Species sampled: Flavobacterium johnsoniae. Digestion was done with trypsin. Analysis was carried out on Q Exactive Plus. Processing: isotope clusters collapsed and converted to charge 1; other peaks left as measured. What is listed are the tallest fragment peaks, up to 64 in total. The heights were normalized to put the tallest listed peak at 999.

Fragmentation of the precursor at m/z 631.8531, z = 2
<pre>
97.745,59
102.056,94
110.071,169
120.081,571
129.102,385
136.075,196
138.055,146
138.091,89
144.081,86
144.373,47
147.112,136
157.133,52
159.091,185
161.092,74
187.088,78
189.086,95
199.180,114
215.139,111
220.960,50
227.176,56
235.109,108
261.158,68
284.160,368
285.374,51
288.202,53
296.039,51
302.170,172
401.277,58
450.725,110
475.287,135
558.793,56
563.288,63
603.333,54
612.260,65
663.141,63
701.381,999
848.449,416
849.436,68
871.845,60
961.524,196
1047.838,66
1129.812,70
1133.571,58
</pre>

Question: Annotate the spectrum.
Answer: 102.056 (imm(E)) | 120.081 (imm(F)) | 129.102 (y1-H2O) | 147.112 (y1) | 161.092 (a2) | 189.086 (b2) | 199.180 (int(IL-CO)) | 227.176 (int(IL)) | 261.158 (int(LF)) | 284.160 (b3-H2O) | 302.170 (b3) | 475.287 (y4) | 701.381 (y6) | 848.449 (y7) | 961.524 (y8)

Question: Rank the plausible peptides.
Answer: TSILFPEVQTK
Certainty: near certain, 99%

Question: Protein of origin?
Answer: Candidate beta-xylosidase Glycoside hydrolase family 3 (Fjoh_3883, A5FD26), residues 637 to 647.

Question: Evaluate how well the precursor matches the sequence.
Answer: The deviation from the calculated m/z of 631.8532 is -0.1 ppm.

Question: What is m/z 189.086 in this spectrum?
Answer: The ion b2 accounts for m/z 189.086: the first 2 residues (TS), charge 1+.

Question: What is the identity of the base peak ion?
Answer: Peak at m/z 701.381, assigned y6: the last 6 residues (PEVQTK), charge 1+.